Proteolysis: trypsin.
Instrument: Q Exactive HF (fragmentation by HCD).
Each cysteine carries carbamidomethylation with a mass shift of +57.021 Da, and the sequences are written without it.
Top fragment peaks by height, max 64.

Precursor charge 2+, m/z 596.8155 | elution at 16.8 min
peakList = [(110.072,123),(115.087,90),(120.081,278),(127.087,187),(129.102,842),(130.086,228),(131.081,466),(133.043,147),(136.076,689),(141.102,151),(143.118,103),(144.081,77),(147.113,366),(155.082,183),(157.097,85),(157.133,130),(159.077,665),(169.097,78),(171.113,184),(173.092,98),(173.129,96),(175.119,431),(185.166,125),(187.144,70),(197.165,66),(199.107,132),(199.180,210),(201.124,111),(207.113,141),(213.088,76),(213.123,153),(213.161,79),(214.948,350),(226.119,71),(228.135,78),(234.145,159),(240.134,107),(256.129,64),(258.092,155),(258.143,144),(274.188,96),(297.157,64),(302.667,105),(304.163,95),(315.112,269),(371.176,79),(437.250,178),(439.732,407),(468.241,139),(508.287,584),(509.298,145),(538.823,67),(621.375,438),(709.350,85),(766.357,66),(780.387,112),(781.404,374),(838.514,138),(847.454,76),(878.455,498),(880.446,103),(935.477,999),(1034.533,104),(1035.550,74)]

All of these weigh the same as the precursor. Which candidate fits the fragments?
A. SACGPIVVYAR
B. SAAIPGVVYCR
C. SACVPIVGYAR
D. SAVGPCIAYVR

Choice D (SAVGPCIAYVR). Matched b and y ion counts: 4 for A, 3 for B, 3 for C and 12 for D.

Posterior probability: 99%
Labelled peaks:
- 935.477: y8
- 129.102: int VG-CO
- 136.076: imm(Y)
- 159.077: b2
- 508.287: y4
- 878.455: y7
- 131.081: a2
- 621.375: y5
- 175.119: y1
- 439.732: y7²⁺
- 781.404: y6
- 315.112: int GPC
- 127.087: int GP-CO
- 171.113: int AV
- 155.082: int GP
- 437.250: y3
- 258.092: int PC
- 133.043: imm(C(cam))
- 258.143: b3
- 468.241: y8²⁺
- 240.134: b3-H2O
- 143.118: int AV-CO
- 274.188: y2
- 157.097: int VG
- 371.176: int PCI
- 228.135: int AVG
- 297.157: b4-H2O